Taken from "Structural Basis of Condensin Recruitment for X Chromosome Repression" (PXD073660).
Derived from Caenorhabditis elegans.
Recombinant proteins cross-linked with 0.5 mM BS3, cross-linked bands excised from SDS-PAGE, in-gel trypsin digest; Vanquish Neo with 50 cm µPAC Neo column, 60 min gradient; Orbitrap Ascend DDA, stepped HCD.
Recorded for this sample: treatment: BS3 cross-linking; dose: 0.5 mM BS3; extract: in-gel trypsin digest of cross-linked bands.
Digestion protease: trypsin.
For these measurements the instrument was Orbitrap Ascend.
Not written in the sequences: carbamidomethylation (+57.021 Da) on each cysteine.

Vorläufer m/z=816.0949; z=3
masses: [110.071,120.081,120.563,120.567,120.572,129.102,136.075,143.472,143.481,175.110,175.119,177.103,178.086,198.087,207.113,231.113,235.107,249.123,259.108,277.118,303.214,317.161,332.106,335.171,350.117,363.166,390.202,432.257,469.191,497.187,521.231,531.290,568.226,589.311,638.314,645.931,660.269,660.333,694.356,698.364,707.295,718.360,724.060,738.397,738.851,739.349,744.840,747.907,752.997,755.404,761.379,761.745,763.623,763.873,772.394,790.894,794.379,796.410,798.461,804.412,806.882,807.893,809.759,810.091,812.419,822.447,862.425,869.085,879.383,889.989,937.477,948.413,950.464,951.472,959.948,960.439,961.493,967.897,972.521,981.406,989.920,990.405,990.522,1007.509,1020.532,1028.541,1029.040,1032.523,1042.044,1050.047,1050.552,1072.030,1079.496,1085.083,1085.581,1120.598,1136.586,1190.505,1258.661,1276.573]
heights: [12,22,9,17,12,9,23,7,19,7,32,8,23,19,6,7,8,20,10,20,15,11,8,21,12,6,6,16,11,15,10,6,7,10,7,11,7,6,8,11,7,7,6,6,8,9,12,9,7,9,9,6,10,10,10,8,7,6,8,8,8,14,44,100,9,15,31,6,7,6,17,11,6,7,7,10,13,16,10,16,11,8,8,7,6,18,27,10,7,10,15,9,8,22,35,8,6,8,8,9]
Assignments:
y1 +R: 175.119
y2 +K: 303.214
y3 +E: 432.257
y5 +FD: 694.356
y6 +K: 822.447
y7 +D: 937.477
y8 +I: 1050.552
y12++: 747.907
y14++ +QR: 889.989
y16++ +NY: 1028.541
y17++ +L: 1085.083
y18++ +A: 1120.598
b12++: 755.404
b18++: 1136.586
b13-NH3++: 804.412
prec-H2O+++: 810.091
imm(H): 110.071
imm(F): 120.081
imm(Y): 136.075
y16++ isotope: 1029.040
y17++ isotope: 1085.581
Interpretation: [+43.0058]-YALNYQRPPLHIDKFDEKR, probability 85%
Modified residues: carbamylation on the N-terminus; Elemental formula: C111H168N32O31; Share of listed intensity explained: 34%; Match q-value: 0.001; Protein's organism: Caenorhabditis elegans; Residues whose order the peaks leave open: N4-Y5, Q6-R7, P8-H11, F15-D16